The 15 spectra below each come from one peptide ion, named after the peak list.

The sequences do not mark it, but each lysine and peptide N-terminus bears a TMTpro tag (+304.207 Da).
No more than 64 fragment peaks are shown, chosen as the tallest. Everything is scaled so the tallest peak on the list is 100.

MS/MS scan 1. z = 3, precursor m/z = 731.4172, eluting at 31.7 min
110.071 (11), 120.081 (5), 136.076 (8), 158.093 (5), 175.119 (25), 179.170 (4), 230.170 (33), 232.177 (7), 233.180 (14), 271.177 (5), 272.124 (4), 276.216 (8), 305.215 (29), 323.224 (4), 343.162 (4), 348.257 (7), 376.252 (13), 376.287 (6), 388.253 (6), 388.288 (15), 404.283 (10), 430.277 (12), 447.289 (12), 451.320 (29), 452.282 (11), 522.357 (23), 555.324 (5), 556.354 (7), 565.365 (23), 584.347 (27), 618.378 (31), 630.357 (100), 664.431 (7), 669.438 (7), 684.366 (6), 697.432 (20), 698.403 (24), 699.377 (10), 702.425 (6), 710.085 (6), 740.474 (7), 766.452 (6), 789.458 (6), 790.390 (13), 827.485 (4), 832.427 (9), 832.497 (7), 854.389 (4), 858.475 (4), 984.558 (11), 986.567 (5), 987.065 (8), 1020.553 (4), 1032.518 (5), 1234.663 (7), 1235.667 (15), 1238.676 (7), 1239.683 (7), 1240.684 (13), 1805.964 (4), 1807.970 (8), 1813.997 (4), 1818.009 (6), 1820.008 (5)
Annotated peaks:
mz,ion
305.215,intact tag
451.320,y1
565.365,y2
664.431,y3
710.085,parent-CH4SO³⁺
790.390,b5-CH4SO
827.485,y9²⁺
854.389,b5
1032.518,b7-CH4SO
Candidates, best first: {"M[Oxidation]SAEDIEKVNK": "highly likely, 90%"}

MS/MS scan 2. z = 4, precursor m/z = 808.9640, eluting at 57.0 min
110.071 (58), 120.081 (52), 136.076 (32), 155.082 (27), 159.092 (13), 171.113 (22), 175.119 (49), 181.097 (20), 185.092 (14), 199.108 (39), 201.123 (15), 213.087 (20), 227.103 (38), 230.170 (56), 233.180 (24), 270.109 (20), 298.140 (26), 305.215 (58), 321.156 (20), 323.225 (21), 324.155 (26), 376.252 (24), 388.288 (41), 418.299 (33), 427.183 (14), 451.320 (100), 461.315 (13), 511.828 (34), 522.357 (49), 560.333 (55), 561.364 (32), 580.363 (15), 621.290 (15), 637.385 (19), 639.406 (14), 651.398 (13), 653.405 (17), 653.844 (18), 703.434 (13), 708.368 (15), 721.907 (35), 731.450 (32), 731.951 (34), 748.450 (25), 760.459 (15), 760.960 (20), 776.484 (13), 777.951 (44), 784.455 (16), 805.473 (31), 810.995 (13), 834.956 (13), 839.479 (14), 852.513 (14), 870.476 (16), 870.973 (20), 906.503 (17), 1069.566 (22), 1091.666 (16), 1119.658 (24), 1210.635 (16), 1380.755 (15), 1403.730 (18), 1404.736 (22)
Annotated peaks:
mz,ion
270.109,int. GPD
298.140,int. PEA
305.215,intact tag
418.299,b1
427.183,int. PDVD
451.320,y1
511.828,b4²⁺
522.357,y2
561.364,b5²⁺
651.398,y3
653.405,b7²⁺
731.450,b9²⁺
731.951,b9²⁺ isotope
748.450,y4
805.473,y5
852.513,b11²⁺
Candidates, best first: {"IKGDVPSVGLEGPDVDLQGPEAK": "almost certain, 99%"}

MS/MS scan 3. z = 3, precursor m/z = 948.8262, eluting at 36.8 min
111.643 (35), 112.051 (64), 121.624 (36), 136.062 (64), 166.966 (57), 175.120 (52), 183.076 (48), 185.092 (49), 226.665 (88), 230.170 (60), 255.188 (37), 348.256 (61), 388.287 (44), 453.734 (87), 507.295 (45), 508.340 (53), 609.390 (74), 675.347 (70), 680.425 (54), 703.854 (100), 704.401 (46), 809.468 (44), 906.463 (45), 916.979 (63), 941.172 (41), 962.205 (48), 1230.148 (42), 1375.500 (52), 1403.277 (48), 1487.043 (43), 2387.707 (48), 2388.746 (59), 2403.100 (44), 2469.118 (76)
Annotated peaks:
mz,ion
453.734,b5²⁺
508.340,y2
609.390,y3
675.347,b9²⁺
680.425,y4
703.854,b10²⁺
704.401,b3
809.468,y5
906.463,b5
Candidates, best first: {"RQDSDLVQCGVTSPSSAEATGK": "highly likely, 90%"}

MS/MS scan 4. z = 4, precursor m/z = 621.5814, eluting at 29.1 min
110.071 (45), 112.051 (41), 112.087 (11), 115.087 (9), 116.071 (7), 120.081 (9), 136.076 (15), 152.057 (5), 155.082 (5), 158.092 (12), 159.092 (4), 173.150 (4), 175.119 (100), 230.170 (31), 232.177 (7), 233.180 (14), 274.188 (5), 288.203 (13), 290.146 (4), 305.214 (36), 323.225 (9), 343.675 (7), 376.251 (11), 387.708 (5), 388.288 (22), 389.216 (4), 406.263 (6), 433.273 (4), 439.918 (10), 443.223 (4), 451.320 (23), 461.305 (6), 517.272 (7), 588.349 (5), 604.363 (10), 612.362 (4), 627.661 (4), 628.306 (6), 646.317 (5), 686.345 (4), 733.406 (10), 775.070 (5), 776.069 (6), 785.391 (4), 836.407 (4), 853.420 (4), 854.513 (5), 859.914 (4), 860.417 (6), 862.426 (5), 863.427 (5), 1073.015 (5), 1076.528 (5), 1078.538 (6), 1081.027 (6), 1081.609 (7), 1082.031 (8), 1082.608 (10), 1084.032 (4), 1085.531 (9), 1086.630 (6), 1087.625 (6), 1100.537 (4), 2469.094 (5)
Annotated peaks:
mz,ion
112.087,Imm-R-NH3
158.092,y1-NH3
175.119,y1
290.146,y2
305.214,intact tag
376.251,b1
389.216,y3
517.272,y4
604.363,b3
628.306,y5-H2O
646.317,y5
733.406,b4
785.391,y6-NH3
Candidates, best first: {"ALDEMEKQQREQVDR": "almost certain, 99%"}

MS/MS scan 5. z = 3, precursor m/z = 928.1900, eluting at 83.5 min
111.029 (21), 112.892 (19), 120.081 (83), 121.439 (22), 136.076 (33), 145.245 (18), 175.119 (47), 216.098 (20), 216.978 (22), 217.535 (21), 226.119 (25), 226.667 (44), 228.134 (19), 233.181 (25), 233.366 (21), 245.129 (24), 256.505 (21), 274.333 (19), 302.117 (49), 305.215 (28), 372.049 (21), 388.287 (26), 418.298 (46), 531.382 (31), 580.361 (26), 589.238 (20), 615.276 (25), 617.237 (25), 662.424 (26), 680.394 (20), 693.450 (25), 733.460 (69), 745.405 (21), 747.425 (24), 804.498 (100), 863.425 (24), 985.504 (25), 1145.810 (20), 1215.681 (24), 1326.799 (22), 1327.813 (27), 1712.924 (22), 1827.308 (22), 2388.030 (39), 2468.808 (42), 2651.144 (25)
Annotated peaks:
mz,ion
120.081,Imm-F
226.119,int. APG
302.117,int. PGM[Oxidation]
305.215,intact tag
418.298,b1
531.382,b2
580.361,y2
662.424,b3
693.450,y3
733.460,b4
747.425,y10²⁺
804.498,b5
Candidates, best first: {"ILMAAPGM[Oxidation]AIPPFIMNTLEK": "highly likely, 85%"}

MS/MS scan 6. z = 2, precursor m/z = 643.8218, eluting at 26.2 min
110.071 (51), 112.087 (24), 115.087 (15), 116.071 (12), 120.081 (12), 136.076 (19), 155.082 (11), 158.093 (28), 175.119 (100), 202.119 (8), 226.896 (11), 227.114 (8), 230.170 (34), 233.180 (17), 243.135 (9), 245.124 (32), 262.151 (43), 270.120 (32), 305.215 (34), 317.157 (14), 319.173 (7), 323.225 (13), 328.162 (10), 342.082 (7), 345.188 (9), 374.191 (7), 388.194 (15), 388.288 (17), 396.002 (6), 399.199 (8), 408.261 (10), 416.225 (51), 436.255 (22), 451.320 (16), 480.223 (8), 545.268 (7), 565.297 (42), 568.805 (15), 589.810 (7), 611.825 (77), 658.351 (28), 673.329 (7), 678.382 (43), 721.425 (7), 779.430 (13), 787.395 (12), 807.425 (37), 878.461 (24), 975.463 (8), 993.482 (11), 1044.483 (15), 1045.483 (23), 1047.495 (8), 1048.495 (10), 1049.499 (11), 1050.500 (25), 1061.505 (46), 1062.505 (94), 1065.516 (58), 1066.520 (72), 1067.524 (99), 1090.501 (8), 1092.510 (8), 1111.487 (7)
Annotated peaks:
mz,ion
112.087,Imm-R-NH3
158.093,y1-NH3
175.119,y1
245.124,y2-NH3
262.151,y2
305.215,intact tag
345.188,y3-CH4SO
408.261,a1
416.225,y4-CH4SO
436.255,b1
480.223,y4
545.268,y5-CH4SO
565.297,b2
611.825,parent-CH4SO²⁺
658.351,y6-CH4SO
678.382,b3
779.430,a4
787.395,y7-CH4SO
807.425,b4
878.461,b5
Candidates, best first: {"MELEAM[Oxidation]SR": "almost certain, 99%"}

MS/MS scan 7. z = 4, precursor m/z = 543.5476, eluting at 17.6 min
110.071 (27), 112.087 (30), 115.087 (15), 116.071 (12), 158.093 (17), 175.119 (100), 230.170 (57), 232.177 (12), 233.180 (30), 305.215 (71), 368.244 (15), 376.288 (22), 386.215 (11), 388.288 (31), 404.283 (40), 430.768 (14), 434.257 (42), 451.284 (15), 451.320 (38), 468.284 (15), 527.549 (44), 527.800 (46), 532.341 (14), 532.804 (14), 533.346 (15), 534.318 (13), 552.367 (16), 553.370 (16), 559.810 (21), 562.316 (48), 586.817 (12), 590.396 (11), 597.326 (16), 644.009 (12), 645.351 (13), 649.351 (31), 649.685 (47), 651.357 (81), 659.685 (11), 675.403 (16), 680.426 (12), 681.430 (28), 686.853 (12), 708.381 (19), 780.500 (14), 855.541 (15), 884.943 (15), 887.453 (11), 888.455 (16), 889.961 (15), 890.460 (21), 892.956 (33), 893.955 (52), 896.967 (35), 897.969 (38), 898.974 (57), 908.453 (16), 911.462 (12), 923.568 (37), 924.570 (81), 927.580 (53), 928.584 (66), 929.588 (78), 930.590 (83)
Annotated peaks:
mz,ion
112.087,Imm-R-NH3
158.093,y1-NH3
175.119,y1
305.215,intact tag
368.244,y3²⁺
434.257,b1
468.284,y5²⁺
527.549,parent-CH4SO⁴⁺
527.800,parent-CH4SO⁴⁺ isotope
532.804,y6²⁺
534.318,a2
562.316,b2
590.396,y2-NH3
597.326,y7²⁺
675.403,b3
Candidates, best first: {"EQLM[Oxidation]REEAEQKR": "almost certain, 99%"}

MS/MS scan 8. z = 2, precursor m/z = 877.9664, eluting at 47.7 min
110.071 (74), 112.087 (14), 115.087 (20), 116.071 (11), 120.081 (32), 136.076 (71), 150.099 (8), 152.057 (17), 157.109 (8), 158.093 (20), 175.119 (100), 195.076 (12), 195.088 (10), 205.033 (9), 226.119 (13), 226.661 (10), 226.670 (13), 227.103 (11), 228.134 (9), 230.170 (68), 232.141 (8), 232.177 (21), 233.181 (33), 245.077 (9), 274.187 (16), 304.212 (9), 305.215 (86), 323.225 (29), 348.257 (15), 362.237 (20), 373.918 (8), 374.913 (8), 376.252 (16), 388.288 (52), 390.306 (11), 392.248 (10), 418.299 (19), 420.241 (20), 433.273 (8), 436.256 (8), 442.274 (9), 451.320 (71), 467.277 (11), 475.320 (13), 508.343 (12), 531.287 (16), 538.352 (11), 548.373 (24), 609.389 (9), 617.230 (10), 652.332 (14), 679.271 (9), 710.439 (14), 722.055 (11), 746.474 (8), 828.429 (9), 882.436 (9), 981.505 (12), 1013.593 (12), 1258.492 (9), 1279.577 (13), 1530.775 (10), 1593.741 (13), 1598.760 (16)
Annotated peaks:
mz,ion
120.081,Imm-F
305.215,intact tag
392.248,a1
420.241,b1
451.320,y1
538.352,y2
609.389,y3
652.332,b3
710.439,y4
882.436,b5-CH4SO
981.505,b6-CH4SO
Candidates, best first: {"DMTM[Oxidation]FVTASK": "highly likely, 90%"}

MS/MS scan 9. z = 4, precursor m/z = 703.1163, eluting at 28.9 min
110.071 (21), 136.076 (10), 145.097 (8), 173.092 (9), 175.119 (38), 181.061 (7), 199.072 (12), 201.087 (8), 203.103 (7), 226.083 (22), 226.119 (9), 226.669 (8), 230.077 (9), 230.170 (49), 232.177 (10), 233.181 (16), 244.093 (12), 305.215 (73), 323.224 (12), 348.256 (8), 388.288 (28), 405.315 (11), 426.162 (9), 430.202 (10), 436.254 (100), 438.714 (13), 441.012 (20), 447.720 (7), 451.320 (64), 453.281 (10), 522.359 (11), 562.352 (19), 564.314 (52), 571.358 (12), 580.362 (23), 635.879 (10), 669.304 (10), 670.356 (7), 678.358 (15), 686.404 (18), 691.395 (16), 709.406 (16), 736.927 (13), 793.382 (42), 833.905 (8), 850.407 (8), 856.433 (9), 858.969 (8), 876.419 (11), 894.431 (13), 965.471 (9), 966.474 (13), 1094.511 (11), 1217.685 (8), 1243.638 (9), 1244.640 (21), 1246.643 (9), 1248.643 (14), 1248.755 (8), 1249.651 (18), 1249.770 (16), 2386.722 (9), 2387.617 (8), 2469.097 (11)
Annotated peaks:
mz,ion
145.097,int. TA-CO
173.092,int. TA
201.087,int. AE
203.103,int. TT
226.083,int. EN-H2O
230.077,int. ND
244.093,int. EN
305.215,intact tag
436.254,b1
451.320,y1
562.352,y2-H2O
564.314,b2
571.358,y4²⁺
580.362,y2
635.879,y5²⁺
678.358,b3
686.404,y6²⁺
691.395,y3-H2O
709.406,y3
736.927,y7²⁺
793.382,b4
876.419,b5-H2O
894.431,b5
965.471,b6
1094.511,b7
Candidates, best first: {"MQNDTAENETTEKEEK": "almost certain, 99%"}

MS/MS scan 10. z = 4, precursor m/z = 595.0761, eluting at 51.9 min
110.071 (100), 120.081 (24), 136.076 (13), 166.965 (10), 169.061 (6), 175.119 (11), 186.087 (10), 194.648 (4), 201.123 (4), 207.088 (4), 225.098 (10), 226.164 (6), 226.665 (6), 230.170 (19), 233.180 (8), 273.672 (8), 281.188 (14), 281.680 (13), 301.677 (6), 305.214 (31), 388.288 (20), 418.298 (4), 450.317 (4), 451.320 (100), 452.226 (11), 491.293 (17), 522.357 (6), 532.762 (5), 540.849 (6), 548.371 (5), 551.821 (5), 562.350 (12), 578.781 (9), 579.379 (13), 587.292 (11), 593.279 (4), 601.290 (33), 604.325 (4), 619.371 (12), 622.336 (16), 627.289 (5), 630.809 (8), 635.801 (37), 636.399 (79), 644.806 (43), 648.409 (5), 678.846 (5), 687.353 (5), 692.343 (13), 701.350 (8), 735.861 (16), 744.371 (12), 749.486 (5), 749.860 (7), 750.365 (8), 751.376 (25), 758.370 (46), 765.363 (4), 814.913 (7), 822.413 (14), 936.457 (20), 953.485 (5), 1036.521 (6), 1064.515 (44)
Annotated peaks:
mz,ion
110.071,Imm-H
186.087,int. AN
201.123,int. SL
207.088,int. HS-H2O
225.098,int. HS
226.164,y1²⁺
281.680,y2-NH3²⁺
305.214,intact tag
451.320,y1
452.226,int. HSLN
491.293,b1
562.350,y2-NH3
579.379,y2
601.290,b7²⁺
604.325,b2-H2O
619.371,y3-NH3
622.336,b2
635.801,b8-H2O²⁺
636.399,y3
644.806,b8²⁺
692.343,b9-H2O²⁺
701.350,b9²⁺
749.486,y4
749.860,b10-NH3²⁺
750.365,b10-NH3²⁺ isotope
751.376,b3
758.370,b10²⁺
814.913,b11²⁺
822.413,b4
936.457,b5
1036.521,a6
1064.515,b6
Candidates, best first: {"WMEANQHSLNILGQK": "almost certain, 99%"}

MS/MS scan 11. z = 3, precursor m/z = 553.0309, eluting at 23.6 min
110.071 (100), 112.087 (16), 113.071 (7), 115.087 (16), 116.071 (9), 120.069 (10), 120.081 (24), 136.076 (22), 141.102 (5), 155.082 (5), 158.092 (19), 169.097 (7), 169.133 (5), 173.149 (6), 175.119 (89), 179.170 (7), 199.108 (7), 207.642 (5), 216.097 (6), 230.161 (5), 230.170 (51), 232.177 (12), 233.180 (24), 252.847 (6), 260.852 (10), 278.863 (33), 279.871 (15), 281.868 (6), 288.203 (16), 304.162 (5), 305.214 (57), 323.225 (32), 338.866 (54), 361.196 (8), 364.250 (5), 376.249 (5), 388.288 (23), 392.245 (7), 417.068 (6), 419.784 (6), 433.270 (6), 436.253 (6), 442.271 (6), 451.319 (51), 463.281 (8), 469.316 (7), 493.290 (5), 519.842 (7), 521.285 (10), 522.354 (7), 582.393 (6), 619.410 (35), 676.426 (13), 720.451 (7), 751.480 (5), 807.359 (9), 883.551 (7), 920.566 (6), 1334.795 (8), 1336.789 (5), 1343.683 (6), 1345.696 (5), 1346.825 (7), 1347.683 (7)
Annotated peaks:
mz,ion
305.214,intact tag
419.784,b2²⁺
451.319,y1
469.316,b3²⁺
519.842,b4²⁺
522.354,y2
619.410,y3
720.451,y4
920.566,y6
Candidates, best first: {"KTVTPAK": "highly likely, 90%"}

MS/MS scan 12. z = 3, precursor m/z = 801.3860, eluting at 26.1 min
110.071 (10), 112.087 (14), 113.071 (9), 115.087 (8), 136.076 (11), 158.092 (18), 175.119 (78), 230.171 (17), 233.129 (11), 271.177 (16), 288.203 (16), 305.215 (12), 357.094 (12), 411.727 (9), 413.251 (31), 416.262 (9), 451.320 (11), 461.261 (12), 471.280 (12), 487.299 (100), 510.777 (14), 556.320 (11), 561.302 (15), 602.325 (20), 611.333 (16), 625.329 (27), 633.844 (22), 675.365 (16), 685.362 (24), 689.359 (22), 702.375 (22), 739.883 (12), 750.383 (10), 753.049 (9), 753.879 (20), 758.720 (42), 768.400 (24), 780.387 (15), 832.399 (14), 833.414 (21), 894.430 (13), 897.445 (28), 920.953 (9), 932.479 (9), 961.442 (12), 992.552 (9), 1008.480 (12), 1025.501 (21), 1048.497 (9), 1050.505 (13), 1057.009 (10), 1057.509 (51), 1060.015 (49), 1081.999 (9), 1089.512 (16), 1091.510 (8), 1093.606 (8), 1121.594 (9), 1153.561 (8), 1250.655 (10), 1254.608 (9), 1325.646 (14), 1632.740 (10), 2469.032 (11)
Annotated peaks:
mz,ion
112.087,Imm-R-NH3
158.092,y1-NH3
175.119,y1
271.177,y2-NH3
288.203,y2
305.215,intact tag
416.262,y3
487.299,y4
510.777,b6²⁺
561.302,b7²⁺
602.325,y5
625.329,b8²⁺
685.362,y6-CH4SO
689.359,b9²⁺
702.375,b3-NH3
753.879,b10²⁺
832.399,y7-CH4SO
833.414,b4-NH3
932.479,b5-NH3
961.442,y8-CH4SO
1093.606,a7
1121.594,b7
Candidates, best first: {"EREMVATQQEM[Oxidation]M[Oxidation]DAQLR": "almost certain, 99%"}

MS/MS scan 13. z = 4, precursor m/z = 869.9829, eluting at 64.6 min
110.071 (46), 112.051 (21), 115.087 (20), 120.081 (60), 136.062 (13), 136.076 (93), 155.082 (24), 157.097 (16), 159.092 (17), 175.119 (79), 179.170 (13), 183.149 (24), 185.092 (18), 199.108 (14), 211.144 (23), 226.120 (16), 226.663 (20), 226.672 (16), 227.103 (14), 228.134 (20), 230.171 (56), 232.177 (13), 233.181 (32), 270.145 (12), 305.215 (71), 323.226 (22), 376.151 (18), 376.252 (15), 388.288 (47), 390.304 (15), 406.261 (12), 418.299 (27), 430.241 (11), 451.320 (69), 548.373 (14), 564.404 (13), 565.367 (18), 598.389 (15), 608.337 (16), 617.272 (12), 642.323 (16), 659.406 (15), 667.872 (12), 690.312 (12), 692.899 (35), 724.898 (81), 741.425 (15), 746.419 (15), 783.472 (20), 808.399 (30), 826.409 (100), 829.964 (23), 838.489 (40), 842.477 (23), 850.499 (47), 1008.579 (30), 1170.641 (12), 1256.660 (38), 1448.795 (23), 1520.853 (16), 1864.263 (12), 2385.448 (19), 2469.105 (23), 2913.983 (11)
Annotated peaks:
mz,ion
120.081,Imm-F
305.215,intact tag
390.304,a1
418.299,b1
451.320,y1
598.389,y2
667.872,b9²⁺
724.898,b10²⁺
783.472,y4
829.964,b12²⁺
1008.579,y6
1448.795,b10
Candidates, best first: {"IRM[Oxidation]ENILSGNPLLNLTGPSQPQANFK": "highly likely, 90%"}

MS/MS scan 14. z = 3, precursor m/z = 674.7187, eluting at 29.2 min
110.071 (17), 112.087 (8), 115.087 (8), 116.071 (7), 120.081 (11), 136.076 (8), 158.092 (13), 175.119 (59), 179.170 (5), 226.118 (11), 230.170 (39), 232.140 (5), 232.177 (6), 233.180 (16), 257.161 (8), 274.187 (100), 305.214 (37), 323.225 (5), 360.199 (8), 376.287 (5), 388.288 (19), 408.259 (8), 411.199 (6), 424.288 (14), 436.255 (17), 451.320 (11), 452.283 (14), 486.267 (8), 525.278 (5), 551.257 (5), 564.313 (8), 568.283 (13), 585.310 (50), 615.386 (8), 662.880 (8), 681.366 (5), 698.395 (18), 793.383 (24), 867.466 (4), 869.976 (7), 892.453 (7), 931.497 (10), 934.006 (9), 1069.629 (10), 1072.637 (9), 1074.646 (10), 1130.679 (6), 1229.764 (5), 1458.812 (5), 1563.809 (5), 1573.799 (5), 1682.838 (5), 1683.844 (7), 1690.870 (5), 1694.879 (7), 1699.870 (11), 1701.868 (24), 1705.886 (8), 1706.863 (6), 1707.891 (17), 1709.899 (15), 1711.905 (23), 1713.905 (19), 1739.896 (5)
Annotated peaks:
mz,ion
112.087,Imm-R-NH3
158.092,y1-NH3
175.119,y1
305.214,intact tag
360.199,y3
408.259,a1
411.199,int. PQGQ
436.255,b1
564.313,b2
568.283,y5-NH3
585.310,y5
615.386,y8²⁺
662.880,b6²⁺
681.366,y6-NH3
698.395,y6
793.383,b4
892.453,b5
1229.764,y8
Candidates, best first: {"MQNDVKLPQGQR": "almost certain, 99%"}

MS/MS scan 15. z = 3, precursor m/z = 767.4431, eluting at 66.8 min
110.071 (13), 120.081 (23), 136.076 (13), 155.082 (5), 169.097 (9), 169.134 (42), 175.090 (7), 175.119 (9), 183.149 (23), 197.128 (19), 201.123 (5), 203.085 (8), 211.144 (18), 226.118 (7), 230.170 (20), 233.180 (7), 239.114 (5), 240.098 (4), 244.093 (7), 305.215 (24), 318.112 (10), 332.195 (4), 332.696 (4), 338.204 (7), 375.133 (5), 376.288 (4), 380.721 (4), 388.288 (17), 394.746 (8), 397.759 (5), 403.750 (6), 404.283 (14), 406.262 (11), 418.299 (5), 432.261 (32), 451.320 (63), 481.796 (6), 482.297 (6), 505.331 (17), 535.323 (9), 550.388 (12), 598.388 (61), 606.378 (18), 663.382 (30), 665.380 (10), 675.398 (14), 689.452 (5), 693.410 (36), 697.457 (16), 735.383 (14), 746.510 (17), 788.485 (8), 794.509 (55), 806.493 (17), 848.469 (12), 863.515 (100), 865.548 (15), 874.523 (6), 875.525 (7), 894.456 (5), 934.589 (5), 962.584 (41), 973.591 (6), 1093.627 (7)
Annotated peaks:
mz,ion
120.081,Imm-F
169.097,int. AP
169.134,int. PV-CO
175.090,int. MA-CO
197.128,int. PV
201.123,int. VT
203.085,int. MA
244.093,int. ADG
305.215,intact tag
318.112,int. MAD
375.133,int. MADG
397.759,y4²⁺
406.262,b1
451.320,y1
505.331,b2
598.388,y2
606.378,b3
675.398,b4-H2O
693.410,b4
697.457,y3
788.485,b5-H2O
794.509,y4
806.493,b5
863.515,b6
865.548,y5
934.589,a7
962.584,b7
1093.627,b8
Candidates, best first: {"TVTSLGVMADGVAPVFK": "almost certain, 99%"}

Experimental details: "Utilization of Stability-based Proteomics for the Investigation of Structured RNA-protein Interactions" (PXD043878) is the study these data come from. Organism: Homo sapiens. Experimental condition: strain: LNCaP; material: nuclear lysate. Cleaved with trypsin. Instrument used: Orbitrap Exploris 480. Fragmentation used: HCD.